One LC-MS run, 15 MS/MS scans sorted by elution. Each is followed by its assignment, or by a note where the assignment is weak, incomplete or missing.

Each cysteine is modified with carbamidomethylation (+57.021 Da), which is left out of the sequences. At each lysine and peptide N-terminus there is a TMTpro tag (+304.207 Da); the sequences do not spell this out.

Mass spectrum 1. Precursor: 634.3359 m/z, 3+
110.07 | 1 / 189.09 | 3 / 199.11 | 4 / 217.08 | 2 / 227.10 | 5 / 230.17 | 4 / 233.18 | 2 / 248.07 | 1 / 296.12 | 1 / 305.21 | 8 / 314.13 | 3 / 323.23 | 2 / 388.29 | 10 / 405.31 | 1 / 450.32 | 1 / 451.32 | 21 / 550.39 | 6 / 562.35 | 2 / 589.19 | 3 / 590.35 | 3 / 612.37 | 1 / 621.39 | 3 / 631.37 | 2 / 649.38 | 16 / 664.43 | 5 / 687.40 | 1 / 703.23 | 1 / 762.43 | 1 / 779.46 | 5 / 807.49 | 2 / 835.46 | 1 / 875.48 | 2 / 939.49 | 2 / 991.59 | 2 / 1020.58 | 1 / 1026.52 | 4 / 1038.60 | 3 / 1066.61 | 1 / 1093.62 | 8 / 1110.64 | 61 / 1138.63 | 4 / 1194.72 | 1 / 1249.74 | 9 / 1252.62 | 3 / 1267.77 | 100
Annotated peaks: -
Likeliest peptide: no confident match

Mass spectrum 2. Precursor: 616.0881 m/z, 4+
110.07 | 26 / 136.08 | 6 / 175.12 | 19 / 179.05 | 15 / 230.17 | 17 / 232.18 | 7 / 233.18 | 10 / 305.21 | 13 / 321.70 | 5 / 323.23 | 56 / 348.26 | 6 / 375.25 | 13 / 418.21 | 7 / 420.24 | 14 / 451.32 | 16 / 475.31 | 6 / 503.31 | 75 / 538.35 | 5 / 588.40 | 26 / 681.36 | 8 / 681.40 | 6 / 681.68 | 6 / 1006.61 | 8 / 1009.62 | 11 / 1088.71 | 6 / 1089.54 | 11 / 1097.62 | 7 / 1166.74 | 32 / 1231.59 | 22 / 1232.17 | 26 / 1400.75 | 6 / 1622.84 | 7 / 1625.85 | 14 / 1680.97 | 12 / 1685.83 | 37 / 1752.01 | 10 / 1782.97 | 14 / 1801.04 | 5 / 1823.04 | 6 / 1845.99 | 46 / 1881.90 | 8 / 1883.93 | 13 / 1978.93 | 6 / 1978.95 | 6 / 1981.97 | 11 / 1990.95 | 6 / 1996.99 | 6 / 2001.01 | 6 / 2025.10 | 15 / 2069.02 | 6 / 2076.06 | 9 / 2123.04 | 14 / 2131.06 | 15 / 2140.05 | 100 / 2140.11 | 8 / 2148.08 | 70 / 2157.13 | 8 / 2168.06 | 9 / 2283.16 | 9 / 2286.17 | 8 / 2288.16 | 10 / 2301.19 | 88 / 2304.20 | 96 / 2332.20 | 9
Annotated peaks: -
Likeliest peptide: not identified

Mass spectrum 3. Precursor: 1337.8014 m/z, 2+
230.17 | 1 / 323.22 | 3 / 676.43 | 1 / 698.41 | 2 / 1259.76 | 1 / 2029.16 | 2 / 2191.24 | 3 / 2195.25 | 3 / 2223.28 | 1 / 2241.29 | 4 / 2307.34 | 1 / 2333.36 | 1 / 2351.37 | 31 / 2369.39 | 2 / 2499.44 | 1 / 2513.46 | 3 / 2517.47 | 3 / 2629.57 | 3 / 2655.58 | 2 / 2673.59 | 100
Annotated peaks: -
Likeliest peptide: no confident match

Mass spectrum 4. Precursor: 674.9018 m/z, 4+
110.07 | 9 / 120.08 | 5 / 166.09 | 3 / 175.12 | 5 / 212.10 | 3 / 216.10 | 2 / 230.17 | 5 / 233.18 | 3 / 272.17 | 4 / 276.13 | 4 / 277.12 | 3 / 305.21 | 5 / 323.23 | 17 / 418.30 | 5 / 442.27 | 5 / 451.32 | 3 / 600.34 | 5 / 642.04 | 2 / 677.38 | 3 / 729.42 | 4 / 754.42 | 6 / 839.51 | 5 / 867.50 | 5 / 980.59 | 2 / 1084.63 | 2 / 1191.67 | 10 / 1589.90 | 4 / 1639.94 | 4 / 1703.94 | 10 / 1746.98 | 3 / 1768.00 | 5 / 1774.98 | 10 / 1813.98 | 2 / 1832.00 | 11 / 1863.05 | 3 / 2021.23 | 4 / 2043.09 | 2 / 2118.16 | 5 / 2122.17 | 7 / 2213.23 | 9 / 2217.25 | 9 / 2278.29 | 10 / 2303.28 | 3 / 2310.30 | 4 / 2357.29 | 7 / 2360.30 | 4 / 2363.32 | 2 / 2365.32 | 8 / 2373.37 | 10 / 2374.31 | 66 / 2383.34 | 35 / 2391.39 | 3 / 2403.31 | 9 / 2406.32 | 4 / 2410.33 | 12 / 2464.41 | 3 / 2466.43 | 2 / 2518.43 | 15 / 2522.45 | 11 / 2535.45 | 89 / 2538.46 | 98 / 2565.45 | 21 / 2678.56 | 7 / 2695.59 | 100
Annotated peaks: -
Likeliest peptide: none found

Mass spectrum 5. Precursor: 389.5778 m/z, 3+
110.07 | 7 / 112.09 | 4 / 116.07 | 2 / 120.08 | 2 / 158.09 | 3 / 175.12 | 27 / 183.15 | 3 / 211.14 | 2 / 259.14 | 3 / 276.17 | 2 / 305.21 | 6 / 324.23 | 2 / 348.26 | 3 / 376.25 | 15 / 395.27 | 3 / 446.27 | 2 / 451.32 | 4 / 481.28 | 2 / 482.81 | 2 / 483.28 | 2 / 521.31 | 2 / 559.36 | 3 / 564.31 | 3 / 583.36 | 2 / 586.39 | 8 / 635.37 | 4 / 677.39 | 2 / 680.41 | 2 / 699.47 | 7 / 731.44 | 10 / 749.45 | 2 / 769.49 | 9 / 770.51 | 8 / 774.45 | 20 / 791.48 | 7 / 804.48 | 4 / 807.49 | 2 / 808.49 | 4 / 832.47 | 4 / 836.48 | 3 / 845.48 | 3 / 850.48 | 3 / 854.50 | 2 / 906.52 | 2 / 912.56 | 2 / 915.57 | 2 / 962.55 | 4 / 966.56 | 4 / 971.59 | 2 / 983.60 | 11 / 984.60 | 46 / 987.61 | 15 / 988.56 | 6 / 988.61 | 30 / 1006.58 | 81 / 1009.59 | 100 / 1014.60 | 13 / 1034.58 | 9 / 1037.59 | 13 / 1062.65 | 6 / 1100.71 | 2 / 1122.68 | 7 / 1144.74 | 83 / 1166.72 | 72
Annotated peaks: -
Likeliest peptide: unidentified

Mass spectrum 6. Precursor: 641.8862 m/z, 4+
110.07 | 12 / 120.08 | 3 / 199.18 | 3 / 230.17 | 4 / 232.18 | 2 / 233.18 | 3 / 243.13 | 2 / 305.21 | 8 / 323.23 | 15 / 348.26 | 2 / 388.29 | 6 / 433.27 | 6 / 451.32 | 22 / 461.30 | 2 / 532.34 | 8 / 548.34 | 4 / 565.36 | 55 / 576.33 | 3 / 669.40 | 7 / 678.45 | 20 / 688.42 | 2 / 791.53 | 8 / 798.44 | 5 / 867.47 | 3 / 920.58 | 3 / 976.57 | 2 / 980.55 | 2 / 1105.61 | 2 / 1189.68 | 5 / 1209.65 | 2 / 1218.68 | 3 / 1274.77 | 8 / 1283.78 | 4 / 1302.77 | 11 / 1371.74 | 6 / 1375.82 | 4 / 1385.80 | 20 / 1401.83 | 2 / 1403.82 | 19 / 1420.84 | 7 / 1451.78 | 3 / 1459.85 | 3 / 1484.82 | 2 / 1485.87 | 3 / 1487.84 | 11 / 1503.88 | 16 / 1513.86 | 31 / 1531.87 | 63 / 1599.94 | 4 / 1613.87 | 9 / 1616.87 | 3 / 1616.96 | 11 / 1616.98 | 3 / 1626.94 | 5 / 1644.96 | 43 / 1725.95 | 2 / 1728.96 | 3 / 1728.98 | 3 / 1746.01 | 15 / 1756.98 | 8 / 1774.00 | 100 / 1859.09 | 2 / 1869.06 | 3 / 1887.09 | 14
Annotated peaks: -
Likeliest peptide: no peptide assigned

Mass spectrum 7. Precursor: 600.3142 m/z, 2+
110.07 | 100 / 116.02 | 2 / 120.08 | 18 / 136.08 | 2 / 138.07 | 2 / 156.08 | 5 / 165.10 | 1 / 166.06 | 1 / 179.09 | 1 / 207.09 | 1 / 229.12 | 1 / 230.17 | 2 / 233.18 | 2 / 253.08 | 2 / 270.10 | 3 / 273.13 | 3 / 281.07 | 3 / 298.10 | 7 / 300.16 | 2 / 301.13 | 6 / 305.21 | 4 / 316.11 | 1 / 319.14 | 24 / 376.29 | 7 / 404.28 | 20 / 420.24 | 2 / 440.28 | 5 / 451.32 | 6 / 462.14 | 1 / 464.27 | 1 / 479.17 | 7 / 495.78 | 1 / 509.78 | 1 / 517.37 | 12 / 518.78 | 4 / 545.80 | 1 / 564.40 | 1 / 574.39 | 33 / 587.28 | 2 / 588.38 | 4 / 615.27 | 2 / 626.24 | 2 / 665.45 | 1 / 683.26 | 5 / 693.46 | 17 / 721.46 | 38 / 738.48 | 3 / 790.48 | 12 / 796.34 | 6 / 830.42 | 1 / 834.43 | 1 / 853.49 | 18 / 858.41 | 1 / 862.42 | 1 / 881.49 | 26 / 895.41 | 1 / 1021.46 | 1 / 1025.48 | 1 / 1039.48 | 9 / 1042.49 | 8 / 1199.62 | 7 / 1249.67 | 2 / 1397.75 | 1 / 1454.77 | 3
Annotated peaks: -
Likeliest peptide: unknown

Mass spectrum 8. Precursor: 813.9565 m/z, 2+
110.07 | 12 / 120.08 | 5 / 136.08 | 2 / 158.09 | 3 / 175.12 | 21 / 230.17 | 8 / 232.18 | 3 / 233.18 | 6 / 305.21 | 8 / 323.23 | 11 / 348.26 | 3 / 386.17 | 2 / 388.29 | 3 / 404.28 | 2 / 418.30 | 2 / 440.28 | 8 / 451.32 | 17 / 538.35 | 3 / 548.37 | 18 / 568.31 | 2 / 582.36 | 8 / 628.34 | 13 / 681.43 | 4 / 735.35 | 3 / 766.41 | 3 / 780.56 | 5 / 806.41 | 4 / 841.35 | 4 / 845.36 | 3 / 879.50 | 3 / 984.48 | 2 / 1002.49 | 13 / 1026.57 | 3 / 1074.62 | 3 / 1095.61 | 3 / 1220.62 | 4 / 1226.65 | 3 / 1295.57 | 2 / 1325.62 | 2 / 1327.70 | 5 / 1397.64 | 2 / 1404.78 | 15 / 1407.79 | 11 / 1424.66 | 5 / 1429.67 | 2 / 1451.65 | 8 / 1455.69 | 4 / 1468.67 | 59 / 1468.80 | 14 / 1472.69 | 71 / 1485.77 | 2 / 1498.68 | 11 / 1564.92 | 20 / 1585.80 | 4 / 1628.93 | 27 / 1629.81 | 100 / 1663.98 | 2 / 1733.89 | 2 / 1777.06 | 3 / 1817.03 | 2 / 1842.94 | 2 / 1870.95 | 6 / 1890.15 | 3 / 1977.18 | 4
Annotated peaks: -
Likeliest peptide: unidentified

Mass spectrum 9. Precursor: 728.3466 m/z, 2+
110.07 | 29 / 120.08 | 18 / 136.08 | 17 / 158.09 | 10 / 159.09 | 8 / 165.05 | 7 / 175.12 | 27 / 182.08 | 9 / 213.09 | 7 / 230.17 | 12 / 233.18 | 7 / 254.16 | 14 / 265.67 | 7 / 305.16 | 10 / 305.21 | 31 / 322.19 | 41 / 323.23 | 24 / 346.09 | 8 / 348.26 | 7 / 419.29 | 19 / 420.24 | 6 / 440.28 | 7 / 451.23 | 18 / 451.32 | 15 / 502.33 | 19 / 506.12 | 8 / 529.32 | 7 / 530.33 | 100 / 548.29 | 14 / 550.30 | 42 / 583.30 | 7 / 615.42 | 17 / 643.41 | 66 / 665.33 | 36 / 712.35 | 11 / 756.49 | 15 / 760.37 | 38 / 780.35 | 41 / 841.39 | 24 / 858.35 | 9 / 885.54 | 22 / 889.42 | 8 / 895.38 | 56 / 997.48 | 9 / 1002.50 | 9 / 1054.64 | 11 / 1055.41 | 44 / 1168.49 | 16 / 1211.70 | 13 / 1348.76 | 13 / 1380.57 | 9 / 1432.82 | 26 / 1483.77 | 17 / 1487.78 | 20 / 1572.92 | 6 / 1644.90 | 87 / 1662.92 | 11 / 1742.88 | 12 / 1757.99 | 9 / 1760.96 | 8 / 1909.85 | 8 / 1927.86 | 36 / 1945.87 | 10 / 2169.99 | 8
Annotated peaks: -
Likeliest peptide: not identified

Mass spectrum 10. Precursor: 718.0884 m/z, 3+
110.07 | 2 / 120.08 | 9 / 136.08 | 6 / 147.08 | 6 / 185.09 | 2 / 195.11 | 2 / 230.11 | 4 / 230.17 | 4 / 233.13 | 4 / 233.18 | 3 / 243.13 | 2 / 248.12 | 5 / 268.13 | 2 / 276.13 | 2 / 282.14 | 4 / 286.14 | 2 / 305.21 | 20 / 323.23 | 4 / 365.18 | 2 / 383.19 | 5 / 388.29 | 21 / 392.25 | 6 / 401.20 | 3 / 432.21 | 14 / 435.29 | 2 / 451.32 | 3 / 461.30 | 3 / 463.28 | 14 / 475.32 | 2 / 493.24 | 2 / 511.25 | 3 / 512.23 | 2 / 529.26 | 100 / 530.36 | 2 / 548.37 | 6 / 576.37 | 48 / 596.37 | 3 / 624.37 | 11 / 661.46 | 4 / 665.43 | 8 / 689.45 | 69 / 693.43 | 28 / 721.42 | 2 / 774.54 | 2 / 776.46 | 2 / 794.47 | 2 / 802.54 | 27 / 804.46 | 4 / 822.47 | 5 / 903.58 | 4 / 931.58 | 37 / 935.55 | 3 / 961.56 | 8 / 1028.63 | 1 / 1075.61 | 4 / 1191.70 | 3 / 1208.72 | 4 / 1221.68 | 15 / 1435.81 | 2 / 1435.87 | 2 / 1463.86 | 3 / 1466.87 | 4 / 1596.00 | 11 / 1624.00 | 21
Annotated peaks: y1 at 451.32, y7 at 1221.68, b1 at 392.25, b2 at 463.28, b3 at 576.37, b4 at 689.45, b5 at 802.54, b6 at 931.58, y6-H2O at 1075.61, a2 at 435.29, a3 at 548.37, a4 at 661.46, a5 at 774.54, a6 at 903.58, whole tag at 305.21
Likeliest peptide: SALIIEQRELEDK (likely)

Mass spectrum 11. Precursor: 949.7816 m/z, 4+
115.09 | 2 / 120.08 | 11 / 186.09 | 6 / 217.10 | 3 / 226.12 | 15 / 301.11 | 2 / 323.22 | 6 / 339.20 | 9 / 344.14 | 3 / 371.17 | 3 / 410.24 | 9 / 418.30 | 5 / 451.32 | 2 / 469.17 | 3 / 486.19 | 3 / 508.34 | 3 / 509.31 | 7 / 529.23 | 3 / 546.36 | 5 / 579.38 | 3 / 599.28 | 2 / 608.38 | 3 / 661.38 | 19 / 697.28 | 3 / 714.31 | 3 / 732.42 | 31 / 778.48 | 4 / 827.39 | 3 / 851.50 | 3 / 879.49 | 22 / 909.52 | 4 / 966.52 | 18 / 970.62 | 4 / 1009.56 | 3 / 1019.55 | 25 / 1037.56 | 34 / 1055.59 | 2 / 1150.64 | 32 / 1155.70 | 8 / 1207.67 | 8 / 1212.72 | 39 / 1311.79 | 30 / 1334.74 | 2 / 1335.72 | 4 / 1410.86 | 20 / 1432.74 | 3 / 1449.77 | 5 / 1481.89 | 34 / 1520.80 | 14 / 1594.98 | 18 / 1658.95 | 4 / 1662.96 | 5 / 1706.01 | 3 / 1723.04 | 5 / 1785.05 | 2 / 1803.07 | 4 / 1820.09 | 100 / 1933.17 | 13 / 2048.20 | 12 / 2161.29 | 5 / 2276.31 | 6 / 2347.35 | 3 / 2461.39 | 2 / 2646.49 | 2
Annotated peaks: -
Likeliest peptide: not identified

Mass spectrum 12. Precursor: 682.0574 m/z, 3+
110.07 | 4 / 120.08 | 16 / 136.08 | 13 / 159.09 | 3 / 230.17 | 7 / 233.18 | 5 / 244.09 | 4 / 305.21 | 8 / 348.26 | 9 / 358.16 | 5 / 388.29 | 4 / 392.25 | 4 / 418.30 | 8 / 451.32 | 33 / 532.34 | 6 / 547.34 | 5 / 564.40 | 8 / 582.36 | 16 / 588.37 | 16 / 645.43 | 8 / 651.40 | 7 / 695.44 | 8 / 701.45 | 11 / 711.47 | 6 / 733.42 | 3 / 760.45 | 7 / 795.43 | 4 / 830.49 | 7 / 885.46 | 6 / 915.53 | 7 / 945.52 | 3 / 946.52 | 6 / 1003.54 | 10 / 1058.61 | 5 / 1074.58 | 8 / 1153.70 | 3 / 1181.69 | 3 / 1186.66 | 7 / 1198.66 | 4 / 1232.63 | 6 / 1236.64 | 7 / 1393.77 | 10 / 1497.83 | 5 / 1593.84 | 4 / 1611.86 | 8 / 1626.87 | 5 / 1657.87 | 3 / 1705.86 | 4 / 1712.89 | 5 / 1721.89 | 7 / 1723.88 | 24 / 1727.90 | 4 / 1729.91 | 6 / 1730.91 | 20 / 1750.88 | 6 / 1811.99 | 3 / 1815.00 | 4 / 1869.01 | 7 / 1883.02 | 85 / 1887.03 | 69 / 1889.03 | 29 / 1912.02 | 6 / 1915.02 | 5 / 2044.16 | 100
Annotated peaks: y1 at 451.32, y2 at 582.36, y3 at 695.44, y5 at 915.53, b1 at 392.25, b3 at 588.37, b4 at 701.45, b5 at 830.49, b6 at 945.52, b7 at 1058.61, b9 at 1186.66, b12 at 1593.84, parent at 2044.16, imm(Y) at 136.08, whole tag at 305.21
Likeliest peptide: SPVLEDIAGYLMK (confident)
Explained intensity: 33%; Order not fixed by the main ion series: P2-V3
Probable second peptide in the scan: LNIDQDALFFLK, 3+, precursor 682.40. Ions: b2 at 532.34, y2 at 564.40, b3 at 645.43, y3 at 711.47, b4 at 760.45, b6 at 1003.54, b7 at 1074.58

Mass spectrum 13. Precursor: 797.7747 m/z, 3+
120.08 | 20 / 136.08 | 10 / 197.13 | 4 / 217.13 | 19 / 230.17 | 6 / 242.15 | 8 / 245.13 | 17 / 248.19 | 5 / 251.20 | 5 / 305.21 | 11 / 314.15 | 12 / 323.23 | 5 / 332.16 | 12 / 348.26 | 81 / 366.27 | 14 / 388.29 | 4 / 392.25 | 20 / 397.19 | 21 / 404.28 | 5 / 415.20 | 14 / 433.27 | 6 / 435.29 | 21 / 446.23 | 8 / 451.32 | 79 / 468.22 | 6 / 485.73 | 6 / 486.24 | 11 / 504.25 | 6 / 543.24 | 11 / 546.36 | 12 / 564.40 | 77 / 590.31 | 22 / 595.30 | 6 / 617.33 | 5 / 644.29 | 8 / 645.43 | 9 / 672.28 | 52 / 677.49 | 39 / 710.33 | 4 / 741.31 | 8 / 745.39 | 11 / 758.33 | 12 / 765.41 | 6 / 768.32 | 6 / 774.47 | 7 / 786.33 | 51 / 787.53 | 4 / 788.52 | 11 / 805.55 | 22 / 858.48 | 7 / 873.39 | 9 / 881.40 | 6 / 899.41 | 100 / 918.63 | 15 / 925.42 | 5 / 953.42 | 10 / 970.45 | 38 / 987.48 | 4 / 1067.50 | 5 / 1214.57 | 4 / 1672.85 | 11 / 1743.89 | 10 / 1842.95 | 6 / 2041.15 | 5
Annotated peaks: -
Likeliest peptide: unassigned

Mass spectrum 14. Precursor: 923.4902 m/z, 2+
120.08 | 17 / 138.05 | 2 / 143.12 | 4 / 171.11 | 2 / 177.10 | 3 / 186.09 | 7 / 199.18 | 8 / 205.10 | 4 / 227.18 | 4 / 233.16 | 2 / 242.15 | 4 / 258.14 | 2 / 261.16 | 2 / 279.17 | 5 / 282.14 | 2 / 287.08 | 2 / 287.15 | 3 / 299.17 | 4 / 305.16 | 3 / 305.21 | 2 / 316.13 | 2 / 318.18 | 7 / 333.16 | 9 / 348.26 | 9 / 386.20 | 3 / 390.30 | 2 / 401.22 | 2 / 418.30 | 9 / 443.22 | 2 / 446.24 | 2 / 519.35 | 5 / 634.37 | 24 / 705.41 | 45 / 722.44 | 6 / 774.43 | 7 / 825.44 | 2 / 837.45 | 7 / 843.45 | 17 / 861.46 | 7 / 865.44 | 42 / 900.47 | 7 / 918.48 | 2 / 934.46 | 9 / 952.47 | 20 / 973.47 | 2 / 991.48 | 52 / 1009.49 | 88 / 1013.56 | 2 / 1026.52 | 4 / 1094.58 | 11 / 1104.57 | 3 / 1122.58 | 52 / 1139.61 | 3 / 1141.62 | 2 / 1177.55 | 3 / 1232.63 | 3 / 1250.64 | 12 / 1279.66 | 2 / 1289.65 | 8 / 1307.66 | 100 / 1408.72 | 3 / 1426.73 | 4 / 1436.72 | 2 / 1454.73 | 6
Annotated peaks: -
Likeliest peptide: none found

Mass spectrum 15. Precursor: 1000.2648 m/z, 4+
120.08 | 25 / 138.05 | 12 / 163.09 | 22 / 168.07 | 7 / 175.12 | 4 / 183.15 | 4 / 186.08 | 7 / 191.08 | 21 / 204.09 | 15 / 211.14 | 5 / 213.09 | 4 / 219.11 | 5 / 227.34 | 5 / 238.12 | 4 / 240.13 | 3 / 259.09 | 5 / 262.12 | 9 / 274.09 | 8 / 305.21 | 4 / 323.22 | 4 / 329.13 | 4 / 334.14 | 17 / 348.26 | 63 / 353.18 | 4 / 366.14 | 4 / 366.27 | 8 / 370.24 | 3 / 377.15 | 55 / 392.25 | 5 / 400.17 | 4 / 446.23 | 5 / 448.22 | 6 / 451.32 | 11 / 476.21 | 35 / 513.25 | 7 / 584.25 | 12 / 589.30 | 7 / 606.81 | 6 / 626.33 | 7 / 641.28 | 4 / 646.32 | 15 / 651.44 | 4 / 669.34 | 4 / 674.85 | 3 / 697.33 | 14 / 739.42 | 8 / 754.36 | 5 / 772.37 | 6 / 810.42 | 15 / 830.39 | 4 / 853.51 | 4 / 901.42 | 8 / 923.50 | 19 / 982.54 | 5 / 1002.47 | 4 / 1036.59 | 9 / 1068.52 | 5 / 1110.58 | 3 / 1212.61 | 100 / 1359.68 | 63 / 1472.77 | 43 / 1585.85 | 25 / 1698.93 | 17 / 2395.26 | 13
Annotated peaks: -
Likeliest peptide: not identified

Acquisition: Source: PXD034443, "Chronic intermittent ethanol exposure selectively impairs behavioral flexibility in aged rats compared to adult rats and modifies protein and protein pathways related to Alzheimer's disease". Source species: Rattus norvegicus. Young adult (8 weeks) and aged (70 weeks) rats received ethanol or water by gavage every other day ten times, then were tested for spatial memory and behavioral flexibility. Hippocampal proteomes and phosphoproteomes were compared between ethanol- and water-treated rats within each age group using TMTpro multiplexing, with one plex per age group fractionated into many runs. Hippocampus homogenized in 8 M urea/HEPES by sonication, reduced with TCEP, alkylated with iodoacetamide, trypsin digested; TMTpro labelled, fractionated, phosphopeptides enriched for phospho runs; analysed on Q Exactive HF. Sample conditions: material: hippocampus; time: aged (70 weeks old at start); tmt mix: ethanol gavage and water gavage rats; fraction: 13. Peptides were generated by digestion with trypsin. The spectra were recorded on Q Exactive HF.